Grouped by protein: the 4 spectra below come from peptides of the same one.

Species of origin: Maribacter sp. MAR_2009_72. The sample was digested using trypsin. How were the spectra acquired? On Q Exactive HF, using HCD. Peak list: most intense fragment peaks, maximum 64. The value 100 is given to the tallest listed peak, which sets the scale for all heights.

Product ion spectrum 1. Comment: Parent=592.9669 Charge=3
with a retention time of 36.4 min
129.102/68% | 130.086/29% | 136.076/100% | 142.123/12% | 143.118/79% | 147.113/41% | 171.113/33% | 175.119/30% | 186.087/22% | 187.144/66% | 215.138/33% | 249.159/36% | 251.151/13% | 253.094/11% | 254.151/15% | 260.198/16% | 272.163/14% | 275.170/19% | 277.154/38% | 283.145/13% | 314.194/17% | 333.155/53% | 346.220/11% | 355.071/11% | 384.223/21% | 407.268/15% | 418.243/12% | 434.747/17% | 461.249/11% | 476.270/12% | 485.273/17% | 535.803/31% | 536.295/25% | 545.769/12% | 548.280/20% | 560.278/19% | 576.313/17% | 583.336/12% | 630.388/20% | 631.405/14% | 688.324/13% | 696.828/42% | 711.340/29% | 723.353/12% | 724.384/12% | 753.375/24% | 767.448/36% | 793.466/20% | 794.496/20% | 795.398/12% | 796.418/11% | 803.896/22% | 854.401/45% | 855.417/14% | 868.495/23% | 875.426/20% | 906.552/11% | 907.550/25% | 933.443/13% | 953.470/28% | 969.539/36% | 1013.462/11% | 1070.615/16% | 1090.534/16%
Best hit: GITINTSHVE(me)YSTANR (0.90)
Explained peaks: 136.076 is immonium Y; 143.118 is a2; 854.401 is y7; 696.828 is y12++; 171.113 is b2; 175.119 is y1; 711.340 is y6; 953.470 is y8; 753.375 is y13++; 803.896 is y14++; 548.280 is y5; 1090.534 is y9; 254.151 is b3-H2O; 272.163 is b3; 688.324 is y12-NH3++; 545.769 is y9++; 461.249 is y4

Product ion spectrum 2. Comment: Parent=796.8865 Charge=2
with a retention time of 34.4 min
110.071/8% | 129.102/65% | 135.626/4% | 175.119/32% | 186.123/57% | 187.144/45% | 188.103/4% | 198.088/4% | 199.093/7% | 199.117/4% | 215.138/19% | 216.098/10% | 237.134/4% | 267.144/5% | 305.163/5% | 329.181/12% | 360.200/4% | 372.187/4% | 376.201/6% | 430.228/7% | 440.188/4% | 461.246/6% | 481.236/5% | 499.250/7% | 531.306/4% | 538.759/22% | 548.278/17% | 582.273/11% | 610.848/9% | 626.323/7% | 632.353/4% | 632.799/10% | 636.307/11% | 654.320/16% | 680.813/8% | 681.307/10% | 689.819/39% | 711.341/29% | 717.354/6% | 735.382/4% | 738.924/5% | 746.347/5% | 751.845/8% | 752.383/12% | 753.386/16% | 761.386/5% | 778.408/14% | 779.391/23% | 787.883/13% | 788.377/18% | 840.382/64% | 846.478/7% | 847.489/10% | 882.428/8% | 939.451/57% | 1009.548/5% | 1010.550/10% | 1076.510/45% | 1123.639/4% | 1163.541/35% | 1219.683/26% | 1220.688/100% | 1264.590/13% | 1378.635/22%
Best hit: TINTSHVEYSTANR (0.99)
Explained peaks: 840.382 is y7; 939.451 is y8; 187.144 is a2; 1076.510 is y9; 689.819 is y12++; 1163.541 is y10; 175.119 is y1; 711.341 is y6; 538.759 is y9++; 1378.635 is y12; 215.138 is b2; 788.377 is p-NH3++; 548.278 is y5; 753.386 is b7; 654.320 is b6; 1264.590 is y11; 787.883 is p-H2O++; 329.181 is b3; 636.307 is b6-H2O; 582.273 is y10++; 681.307 is y12-NH3++; 216.098 is NT internal; 632.799 is y11++; 680.813 is y12-H2O++; 110.071 is immonium H; 882.428 is b8; 626.323 is a6; 499.250 is b5-H2O; 430.228 is b4; 461.246 is y4; 188.103 is NT-CO internal; 735.382 is b7-H2O; 440.188 is NTSH internal; 198.088 is NT-H2O internal; 360.200 is y3; 237.134 is HV internal

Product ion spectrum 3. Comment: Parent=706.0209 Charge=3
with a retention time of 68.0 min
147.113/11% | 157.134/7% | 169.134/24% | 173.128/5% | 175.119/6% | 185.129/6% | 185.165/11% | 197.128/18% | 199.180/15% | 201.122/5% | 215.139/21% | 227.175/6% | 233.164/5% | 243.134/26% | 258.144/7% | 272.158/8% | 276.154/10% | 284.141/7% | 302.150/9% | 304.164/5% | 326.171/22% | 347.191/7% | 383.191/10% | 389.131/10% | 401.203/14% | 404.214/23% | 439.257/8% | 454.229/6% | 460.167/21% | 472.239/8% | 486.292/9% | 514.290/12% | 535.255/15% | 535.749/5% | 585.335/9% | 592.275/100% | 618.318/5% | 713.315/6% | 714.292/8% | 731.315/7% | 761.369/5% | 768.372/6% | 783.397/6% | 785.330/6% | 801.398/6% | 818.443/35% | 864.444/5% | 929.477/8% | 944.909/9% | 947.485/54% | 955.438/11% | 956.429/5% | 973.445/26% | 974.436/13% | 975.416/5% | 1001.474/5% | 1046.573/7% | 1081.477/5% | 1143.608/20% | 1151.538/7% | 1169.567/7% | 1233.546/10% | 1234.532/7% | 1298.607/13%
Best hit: IETGIAN(deam)TGDPVEIIGMGAEK (0.95)
Explained peaks: 592.275 is y6; 947.485 is y9; 818.443 is y8; 973.445 is b10; 243.134 is b2; 169.134 is PV-CO internal; 404.214 is y4; 326.171 is b3-H2O; 215.139 is a2; 1143.608 is y11; 197.128 is PV internal; 199.180 is II-CO internal; 535.255 is y5; 401.203 is b4; 1298.607 is b13; 514.290 is b5; 147.113 is y1; 955.438 is b10-H2O; 389.131 is N(deam)TGD internal; 383.191 is b4-H2O; 276.154 is y2; 486.292 is a5; 302.150 is IGM internal; 272.158 is TGI internal; 439.257 is PVEI internal; 929.477 is y9-H2O; 157.134 is IA-CO internal; 347.191 is y3; 258.144 is y2-H2O; 1169.567 is b12; 801.398 is b8; 227.175 is II internal; 185.129 is IA internal

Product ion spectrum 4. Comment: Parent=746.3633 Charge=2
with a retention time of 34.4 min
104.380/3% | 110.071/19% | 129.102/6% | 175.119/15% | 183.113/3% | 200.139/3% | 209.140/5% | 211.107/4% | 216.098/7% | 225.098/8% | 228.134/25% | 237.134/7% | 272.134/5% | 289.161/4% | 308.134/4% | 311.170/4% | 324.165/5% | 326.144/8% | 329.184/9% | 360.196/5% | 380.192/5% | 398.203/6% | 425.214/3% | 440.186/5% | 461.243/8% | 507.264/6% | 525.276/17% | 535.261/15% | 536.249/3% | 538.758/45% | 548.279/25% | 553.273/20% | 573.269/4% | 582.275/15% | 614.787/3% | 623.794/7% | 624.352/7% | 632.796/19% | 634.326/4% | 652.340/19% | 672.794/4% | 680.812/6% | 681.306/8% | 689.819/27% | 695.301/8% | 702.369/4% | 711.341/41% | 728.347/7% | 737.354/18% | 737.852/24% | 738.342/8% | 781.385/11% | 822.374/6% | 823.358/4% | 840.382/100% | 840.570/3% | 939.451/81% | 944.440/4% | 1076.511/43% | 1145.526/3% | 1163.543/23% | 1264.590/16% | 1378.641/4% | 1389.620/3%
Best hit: INTSHVEYSTANR (0.99)
Explained peaks: 840.382 is y7; 939.451 is y8; 538.758 is y9++; 1076.511 is y9; 711.341 is y6; 689.819 is y12++; 228.134 is b2; 548.279 is y5; 737.852 is p-NH3++; 1163.543 is y10; 553.273 is b5; 110.071 is immonium H; 652.340 is b6; 632.796 is y11++; 737.354 is p-H2O++; 525.276 is a5; 1264.590 is y11; 582.275 is y10++; 535.261 is b5-H2O; 175.119 is y1; 781.385 is b7; 329.184 is b3; 225.098 is SH internal; 681.306 is y12-NH3++; 326.144 is TSH internal; 461.243 is y4; 216.098 is NT internal; 623.794 is y11-H2O++; 237.134 is HV internal; 822.374 is y7-H2O; 398.203 is b4-H2O; 680.812 is y12-H2O++; 440.186 is NTSH internal; 209.140 is HV-CO internal; 360.196 is y3; 324.165 is SHV internal; 272.134 is y2-NH3; 944.440 is b8; 308.134 is TSH-H2O internal; 311.170 is b3-H2O; 823.358 is y7-NH3; 634.326 is b6-H2O; 1378.641 is y12; 211.107 is b2-NH3; 289.161 is y2; 573.269 is y10-H2O++; 425.214 is TSHV internal; 200.139 is a2; 536.249 is b5-NH3; 1145.526 is y10-H2O

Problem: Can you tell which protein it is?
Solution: Elongation factor Tu (tuf, A0A1H4J9K4, Maribacter dokdonensis).

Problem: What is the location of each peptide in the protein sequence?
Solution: GITINTSHVEYSTANR (60-75), TINTSHVEYSTANR (62-75), INTSHVEYSTANR (63-75), IETGIANTGDPVEIIGMGAEK (232-252).

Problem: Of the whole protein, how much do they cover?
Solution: That is 37 of 395 residues, so 9%.